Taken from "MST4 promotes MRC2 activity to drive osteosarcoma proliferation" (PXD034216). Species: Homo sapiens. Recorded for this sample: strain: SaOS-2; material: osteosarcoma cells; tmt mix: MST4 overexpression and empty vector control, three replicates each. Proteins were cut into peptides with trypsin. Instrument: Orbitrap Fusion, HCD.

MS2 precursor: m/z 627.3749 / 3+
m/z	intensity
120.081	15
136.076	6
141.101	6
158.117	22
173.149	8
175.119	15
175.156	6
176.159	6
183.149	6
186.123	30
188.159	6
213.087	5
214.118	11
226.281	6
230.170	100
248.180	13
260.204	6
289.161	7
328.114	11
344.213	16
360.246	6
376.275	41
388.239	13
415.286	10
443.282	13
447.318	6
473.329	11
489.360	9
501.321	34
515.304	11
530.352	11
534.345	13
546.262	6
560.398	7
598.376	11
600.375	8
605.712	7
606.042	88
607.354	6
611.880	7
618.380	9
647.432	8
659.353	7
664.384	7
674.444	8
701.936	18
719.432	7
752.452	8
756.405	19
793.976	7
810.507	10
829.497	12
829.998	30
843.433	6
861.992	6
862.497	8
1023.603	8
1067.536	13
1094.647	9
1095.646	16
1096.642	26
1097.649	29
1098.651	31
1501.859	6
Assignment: [TMT6plex]-M[Oxidation]TK[TMT6plex]EELNALK[TMT6plex]
Posterior probability: 0.90
Elemental formula: C74[13C]12H149N16[15N]3O24S
Monoisotopic mass: 1879.1057 Da
Share of listed intensity explained: 29%
Cleavages seen: 5 of 9
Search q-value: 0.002
Organism: Homo sapiens
Observed mass: 1879.103 Da
Residues the ladder does not order: M1-T2, K3-L6
Explained peaks: 376.275 (y1) | 489.360 (y2) | 560.398 (y3) | 674.444 (y4) | 701.936 (y8^2+) | 606.042 (parent-CH4SO^3+) | 230.170 (whole tag)